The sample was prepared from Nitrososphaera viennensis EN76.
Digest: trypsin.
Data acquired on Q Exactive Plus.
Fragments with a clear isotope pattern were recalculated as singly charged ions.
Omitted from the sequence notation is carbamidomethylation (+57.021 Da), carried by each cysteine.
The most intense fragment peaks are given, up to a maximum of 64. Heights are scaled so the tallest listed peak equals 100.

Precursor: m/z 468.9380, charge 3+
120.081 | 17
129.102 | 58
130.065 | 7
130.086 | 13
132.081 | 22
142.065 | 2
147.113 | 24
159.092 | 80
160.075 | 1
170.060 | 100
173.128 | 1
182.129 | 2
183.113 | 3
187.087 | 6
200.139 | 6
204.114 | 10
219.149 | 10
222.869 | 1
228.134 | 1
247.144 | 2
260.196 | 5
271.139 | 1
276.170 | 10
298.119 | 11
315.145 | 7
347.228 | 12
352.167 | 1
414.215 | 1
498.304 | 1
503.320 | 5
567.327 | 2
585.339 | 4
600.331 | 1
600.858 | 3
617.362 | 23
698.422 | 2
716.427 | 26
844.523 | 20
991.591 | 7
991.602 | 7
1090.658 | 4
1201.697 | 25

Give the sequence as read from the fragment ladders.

The neutral mass calculated from the precursor m/z 468.9380 and charge 3+ is 1403.792 Da.

Take water plus a proton (19.018) as the start and read the y series from the C-terminus:
y1 147.113: +128.095 = K
y2 260.196: +113.083 = L/I
y3 347.228: +87.032 = S
y? 503.320: +156.092 = a gap consistent with R, or G + V
y? 617.362: +114.042 = N
y? 716.427: +99.065 = V
y? 844.523: +128.096 = K
y? 991.591: +147.068 = F
y? 1090.658: +99.067 = V
The last y ion falls 314.14 short of MH+, which corresponds to a gap consistent with Q + W

b series | from N-terminus | start H+ (1.007):
b2 315.145: +314.138 = a gap consistent with Q + W
b3 414.215: +99.070 = V

Putting the steps together: <314.138>VFKVN<156.092>SLK. This is not a full sequence. Read L as L or I.

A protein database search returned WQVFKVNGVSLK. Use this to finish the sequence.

Gap 314.138 -> WQ (314.138)
Gap 156.092 -> GV (156.090)
The whole peptide comes to 1403.793 Da, against 1403.792 measured.

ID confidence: 99%
Ions assigned: [(120.081, "imm. F"), (129.102, "y1-H2O+"), (130.086, "y1-NH3+"), (147.113, "y1+"), (159.092, "imm. W"), (200.139, "internal-QV-CO"), (219.149, "internal-VF-CO"), (228.134, "internal-QV"), (247.144, "internal-VF"), (260.196, "y2+"), (271.139, "internal-VNG"), (276.170, "internal-FK"), (298.119, "b2-NH3+"), (315.145, "b2+"), (347.228, "y3+"), (414.215, "b3+"), (503.320, "y5+"), (600.331, "y6-NH3+"), (600.858, "y11-H2O++"), (617.362, "y6+"), (698.422, "y7-H2O+"), (716.427, "y7+"), (844.523, "y8+"), (991.591, "y9+"), (1090.658, "y10+"), (1201.697, "y11-NH3+")]